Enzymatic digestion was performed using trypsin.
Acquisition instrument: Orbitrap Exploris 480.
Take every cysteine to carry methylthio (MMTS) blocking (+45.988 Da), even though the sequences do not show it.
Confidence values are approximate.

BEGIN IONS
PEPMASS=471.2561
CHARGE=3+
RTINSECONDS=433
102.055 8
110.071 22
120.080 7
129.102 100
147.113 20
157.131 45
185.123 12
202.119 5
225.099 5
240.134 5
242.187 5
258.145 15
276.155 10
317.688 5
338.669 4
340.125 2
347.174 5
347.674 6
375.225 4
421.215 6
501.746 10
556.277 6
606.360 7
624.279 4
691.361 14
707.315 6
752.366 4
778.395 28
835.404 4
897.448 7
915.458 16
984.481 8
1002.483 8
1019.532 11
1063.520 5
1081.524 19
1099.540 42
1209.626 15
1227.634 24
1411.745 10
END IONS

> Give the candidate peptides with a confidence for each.
ALKPSHSSGATVEK, probability 0.99

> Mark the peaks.
immonium E at 102.055, immonium H at 110.071, y1-H2O at 129.102, y1 at 147.113, a2 at 157.131, internal-SH at 225.099, internal-LK at 242.187, y2-H2O at 258.145, y2 at 276.155, b6 2+ at 317.688, y3 at 375.225, y10 2+ at 501.746, y7 at 691.361, y8 at 778.395, y9-H2O at 897.448, y9 at 915.458, y10-H2O at 984.481, y10 at 1002.483, b11-H2O at 1019.532, y11-H2O at 1081.524, y11 at 1099.540, y12-H2O at 1209.626, y12 at 1227.634

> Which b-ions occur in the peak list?
b6.

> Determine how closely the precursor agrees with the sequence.
We calculate m/z 471.2562, so the error is -0.2 ppm.